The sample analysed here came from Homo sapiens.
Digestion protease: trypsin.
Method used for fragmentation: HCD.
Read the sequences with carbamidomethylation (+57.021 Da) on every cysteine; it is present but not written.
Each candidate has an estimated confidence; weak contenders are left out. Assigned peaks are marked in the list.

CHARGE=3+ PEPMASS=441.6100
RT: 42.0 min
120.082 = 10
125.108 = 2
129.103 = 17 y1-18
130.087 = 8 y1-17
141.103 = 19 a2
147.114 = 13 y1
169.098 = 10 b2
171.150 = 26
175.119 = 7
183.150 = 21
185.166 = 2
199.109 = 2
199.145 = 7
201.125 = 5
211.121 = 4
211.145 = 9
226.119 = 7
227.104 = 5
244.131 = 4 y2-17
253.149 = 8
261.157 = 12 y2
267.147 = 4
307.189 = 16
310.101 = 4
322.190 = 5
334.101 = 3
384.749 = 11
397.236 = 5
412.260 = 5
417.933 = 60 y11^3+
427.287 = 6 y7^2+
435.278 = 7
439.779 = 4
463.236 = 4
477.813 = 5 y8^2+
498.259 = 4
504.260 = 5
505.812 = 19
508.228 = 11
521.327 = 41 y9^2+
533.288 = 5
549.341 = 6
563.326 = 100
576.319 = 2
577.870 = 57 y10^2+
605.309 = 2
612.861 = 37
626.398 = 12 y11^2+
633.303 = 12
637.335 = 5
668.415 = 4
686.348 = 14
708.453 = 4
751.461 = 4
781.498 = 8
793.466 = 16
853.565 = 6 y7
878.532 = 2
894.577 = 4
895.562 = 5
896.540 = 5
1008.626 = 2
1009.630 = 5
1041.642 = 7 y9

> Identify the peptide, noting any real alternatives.
APLSTPRLLINK [probable, 90%]